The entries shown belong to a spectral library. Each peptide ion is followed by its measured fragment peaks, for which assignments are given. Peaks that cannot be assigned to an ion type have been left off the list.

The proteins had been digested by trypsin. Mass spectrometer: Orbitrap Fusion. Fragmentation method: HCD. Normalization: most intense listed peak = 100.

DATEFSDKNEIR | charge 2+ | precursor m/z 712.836
861.4408/100 <y(7)>
1008.5105/96 <y(8)>
288.2025/53 <y(2)>
619.8032/52 <y(10)^2>
175.1188/52 <y(1)>
659.3843/51 <y(5)>
270.1084/43 <b(3)-H2O>
1137.5487/41 <y(9)>
187.0709/40 <b(2)>
504.7582/39 <y(8)^2>
399.1497/38 <b(4)-H2O>
774.4114/32 <y(6)>
159.0763/31 <a(2)>
704.3312/31 <precursor-H2O^2 M+1>
288.1182/29 <b(3)>
703.8325/28 <precursor-H2O^2>
231.0965/26 <TE internal>
655.3221/25 <y(11)^2>
569.2797/22 <y(9)^2>
531.2891/21 <y(4)>
560.2761/20 <y(9)-H2O^2>
1238.6027/17 <y(10)>
213.0871/15 <TE-H2O internal>
417.1565/14 <b(4)>
120.0808/12 <imm(F)>
Match probability: 0.99

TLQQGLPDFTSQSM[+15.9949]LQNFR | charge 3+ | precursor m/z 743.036
175.1185/100 <y(1)>
215.1384/92 <b(2)>
911.4426/88 <y(7)>
187.1437/83 <a(2)>
564.2933/79 <y(4)>
677.3757/78 <y(5)>
847.4436/74 <y(7)-CH4SO>
975.4979/71 <y(8)-CH4SO>
436.2296/61 <y(3)>
1039.5172/54 <y(8)>
1062.5404/54 <y(9)-CH4SO>
824.4127/54 <y(6)>
1126.5424/48 <y(9)>
Match probability: 0.99

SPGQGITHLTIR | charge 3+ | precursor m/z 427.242
398.2332/100 <y(11)^3>
740.4451/95 <y(6)>
548.3192/90 <y(10)^2>
502.3366/76 <y(4)>
157.0979/75 <a(2)>
910.5496/58 <y(8)>
639.3962/52 <y(5)>
389.2525/50 <y(3)>
511.2965/41 <y(9)-NH3^2>
455.7791/36 <y(8)^2>
320.2021/34 <y(5)^2>
185.0929/33 <b(2)>
175.1196/32 <y(1)>
370.7257/31 <y(6)^2>
243.1100/29 <GQG internal>
539.8086/22 <y(10)-NH3^2>
186.0876/20 <GQ internal>
510.8030/15 <y(9)-H2O^2>
155.0820/14 <PG internal>
596.8439/13 <y(11)^2>
283.1421/13 <PGQ internal>
224.1046/11 <b(3)-H2O>
853.5298/9 <y(7)>
Match probability: 0.99

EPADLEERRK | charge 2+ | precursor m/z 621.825
612.8197/100 <precursor-H2O^2>
557.3035/71 <y(9)^2>
548.7734/47 <b(9)^2>
415.7448/36 <y(6)^2>
129.1022/34 <y(1)-H2O>
395.1531/10 <b(4)-H2O>
459.3156/8 <y(3)>
147.1123/6 <y(1)>
508.7770/5 <y(8)^2>
86.0967/5 <imm(L/I)>
830.4867/4 <y(6)>
539.7667/4 <b(9)-H2O^2>
130.0862/3 <y(1)-NH3>
588.3561/3 <y(4)>
700.3750/3 <y(5)-NH3>
102.0551/3 <a(1)>
Match probability: 0.99

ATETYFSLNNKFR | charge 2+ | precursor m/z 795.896
1025.5514/100 <y(8)>
878.4825/81 <y(7)>
1188.6157/46 <y(9)>
1289.6664/30 <y(10)>
791.4537/26 <y(6)>
136.0756/25 <imm(Y)>
385.1715/21 <b(4)-H2O>
175.1188/21 <y(1)>
678.3678/19 <y(5)>
173.0917/19 <b(2)>
403.1811/18 <b(4)>
284.1241/18 <b(3)-H2O>
786.8895/16 <precursor-H2O^2>
155.0811/16 <b(2)-H2O>
645.3317/15 <y(10)^2>
213.0868/14 <TE-H2O internal>
120.0808/13 <imm(F)>
145.0971/12 <a(2)>
1418.7124/12 <y(11)>
231.0965/12 <TE internal>
1008.5237/9 <y(8)-NH3>
594.8121/9 <y(9)^2>
513.2782/8 <y(8)^2>
548.2341/8 <b(5)-H2O>
760.3748/8 <y(12)^2>
709.8543/7 <y(11)^2>
700.8536/7 <y(11)-H2O^2>
322.1880/7 <y(2)>
Match probability: 0.99

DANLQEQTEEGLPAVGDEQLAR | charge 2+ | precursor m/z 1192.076
1055.5468/100 <y(10)>
788.3887/27 <y(7)>
1225.6538/24 <y(12)>
1584.7882/15 <y(15)>
1354.6973/15 <y(13)>
1841.8993/13 <y(17)>
1483.7400/12 <y(14)>
301.1141/11 <b(3)>
616.3418/11 <y(5)>
1712.8406/8 <y(16)>
887.4570/8 <y(8)>
525.2299/7 <b(5)-NH3>
414.1976/7 <b(4)>
671.2980/6 <b(6)>
1168.6340/6 <y(11)>
1695.8229/6 <y(16)-NH3>
654.2760/5 <b(6)-NH3>
175.1187/5 <y(1)>
1215.5090/4 <b(11)>
542.2581/4 <b(5)>
799.3535/4 <b(7)>
883.3871/4 <b(8)-NH3>
487.2980/4 <y(4)>
782.3297/4 <b(7)-NH3>
246.1560/4 <y(2)>
900.4002/3 <b(8)>
1038.5267/3 <y(10)-NH3>
958.4985/3 <y(9)>
1328.5963/3 <b(12)>
397.1681/3 <b(4)-NH3>
1012.4255/3 <b(9)-NH3>
Match probability: 0.99